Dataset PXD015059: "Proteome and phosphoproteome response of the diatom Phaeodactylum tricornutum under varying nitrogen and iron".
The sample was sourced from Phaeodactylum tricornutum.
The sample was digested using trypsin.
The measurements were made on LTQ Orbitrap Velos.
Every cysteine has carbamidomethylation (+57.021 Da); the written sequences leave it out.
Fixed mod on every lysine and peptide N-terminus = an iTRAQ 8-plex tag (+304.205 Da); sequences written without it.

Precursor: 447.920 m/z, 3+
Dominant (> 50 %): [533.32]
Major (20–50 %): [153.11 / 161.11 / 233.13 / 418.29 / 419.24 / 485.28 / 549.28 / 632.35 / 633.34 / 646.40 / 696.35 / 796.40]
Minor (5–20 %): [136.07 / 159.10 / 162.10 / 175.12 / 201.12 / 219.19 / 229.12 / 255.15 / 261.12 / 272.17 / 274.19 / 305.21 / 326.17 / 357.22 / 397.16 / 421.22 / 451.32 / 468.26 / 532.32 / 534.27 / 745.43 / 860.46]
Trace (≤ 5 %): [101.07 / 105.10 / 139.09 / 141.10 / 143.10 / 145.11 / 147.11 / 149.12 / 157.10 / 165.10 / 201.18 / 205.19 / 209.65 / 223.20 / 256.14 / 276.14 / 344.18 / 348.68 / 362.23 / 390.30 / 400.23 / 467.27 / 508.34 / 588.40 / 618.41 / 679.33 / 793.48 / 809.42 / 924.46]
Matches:
1. IDLFQM(+15.99)VR | confident, 99%
Molecular formula: C53[13C]7H100N15[15N]O16S; Calculated monoisotopic mass: 1340.7429 Da; Explained intensity: 54%; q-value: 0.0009; Source protein: Uncharacterized protein (PTTT1_LOCUS6705, A0A8J9SP99); Taxon: Phaeodactylum tricornutum; Observed mass: 1340.738 Da
Ions assigned: {"175.12": "y1", "274.19": "y2", "421.22": "y3", "549.28": "y4", "696.35": "y5", "348.68": "y5^2", "809.42": "y6", "924.46": "y7", "418.29": "b1", "533.32": "b2", "646.40": "b3", "793.48": "b4", "357.22": "y3-CH4SO", "485.28": "y4-CH4SO", "632.35": "y5-CH4SO", "679.33": "y5-NH3", "745.43": "y6-CH4SO", "860.46": "y7-CH4SO", "390.30": "a1", "618.41": "a3", "101.07": "Q immonium", "305.21": "cleaved tag"}